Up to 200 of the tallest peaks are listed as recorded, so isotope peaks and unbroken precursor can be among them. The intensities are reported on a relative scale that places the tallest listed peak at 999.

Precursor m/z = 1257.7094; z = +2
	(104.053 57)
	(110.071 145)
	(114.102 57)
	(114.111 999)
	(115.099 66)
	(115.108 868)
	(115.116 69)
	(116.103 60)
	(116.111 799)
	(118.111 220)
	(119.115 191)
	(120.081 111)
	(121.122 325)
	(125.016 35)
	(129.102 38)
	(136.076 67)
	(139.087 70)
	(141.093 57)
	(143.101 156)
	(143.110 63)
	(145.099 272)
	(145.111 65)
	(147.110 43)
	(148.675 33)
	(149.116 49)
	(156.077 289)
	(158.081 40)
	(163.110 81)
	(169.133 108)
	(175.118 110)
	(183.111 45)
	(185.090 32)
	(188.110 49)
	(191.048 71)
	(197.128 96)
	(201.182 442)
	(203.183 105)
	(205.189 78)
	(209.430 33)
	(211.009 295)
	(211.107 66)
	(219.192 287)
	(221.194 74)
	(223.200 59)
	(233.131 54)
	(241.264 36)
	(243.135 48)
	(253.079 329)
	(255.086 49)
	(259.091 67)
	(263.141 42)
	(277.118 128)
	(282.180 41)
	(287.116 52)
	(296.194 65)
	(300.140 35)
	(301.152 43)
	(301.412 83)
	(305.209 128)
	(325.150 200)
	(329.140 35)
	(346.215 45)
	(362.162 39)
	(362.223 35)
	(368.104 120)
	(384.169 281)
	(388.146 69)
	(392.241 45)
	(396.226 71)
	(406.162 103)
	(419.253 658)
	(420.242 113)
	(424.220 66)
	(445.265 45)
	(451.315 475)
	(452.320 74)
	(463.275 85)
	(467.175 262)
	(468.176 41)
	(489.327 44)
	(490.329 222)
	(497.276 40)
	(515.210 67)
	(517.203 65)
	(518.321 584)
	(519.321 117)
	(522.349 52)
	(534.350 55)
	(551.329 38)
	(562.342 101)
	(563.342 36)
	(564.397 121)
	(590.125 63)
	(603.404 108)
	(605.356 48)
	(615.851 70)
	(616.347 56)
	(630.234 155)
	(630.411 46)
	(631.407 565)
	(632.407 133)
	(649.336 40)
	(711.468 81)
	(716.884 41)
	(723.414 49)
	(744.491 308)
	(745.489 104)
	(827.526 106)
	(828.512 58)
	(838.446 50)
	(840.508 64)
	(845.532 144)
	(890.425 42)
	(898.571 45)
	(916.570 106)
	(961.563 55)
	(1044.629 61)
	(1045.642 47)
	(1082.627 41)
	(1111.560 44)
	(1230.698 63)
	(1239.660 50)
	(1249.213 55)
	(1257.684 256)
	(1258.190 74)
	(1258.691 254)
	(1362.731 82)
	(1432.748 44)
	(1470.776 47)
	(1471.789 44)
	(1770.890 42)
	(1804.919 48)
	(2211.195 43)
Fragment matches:
* 451.315 = y1 +K(itraq8)
* 564.397 = y2 +L
* 711.468 = y3 +F
* 840.508 = y4 +E
* 1082.627 = y6 +LE
* 1470.776 = y10
* 1770.890 = y13 +TAQ
* 419.253 = b1 +(itraq8)-N
* 518.321 = b2 +V
* 631.407 = b3 +I
* 744.491 = b4 +I
* 845.532 = b5 +T
* 916.570 = b6 +A
* 1044.629 = b7 +Q
* 1230.698 = b9 +GE
* 1432.748 = b11 +MA
* 827.526 = b5-H2O
* 828.512 = b5-NH3
* 898.571 = b6-H2O
* 490.329 = a2
* 603.404 = a3
* 104.053 = Imm-M
* 305.209 = tag ion
* 114.102 = reporter
* 114.111 = reporter
* 115.108 = reporter
* 115.116 = reporter
* 116.103 = reporter
* 116.111 = reporter
* 118.111 = reporter
* 119.115 = reporter
* 121.122 = reporter
* 452.320 = y1+i
* 519.321 = b2+i
* 632.407 = b3+i
* 745.489 = b4+i
* 1471.789 = y10+i
Assignment: (itraq8)-NVIITAQGEMALEEFLK(itraq8) 99%
Molecular formula: C99[13C]14H188N26[15N]2O33S
Mass error: +0.7 ppm
Matched intensity: 49%
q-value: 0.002
Protein: Dynein heavy chain, cytoplasmic (C7M84_025389, A0A3R7PSP3)
Position in protein: 1425-1441
Taxon: Penaeus vannamei
Measured neutral mass: 2513.404 Da
Order taken from the database: G8-E9, M10-A11, L12-E13

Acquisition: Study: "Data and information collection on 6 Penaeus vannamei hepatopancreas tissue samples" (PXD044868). The sample is from Penaeus vannamei. Recorded for this sample: material: hepatopancreas; treatment: white spot syndrome virus infection; time: 12 h post infection. Digestion of the proteins employed trypsin. The data come from Q Exactive HF.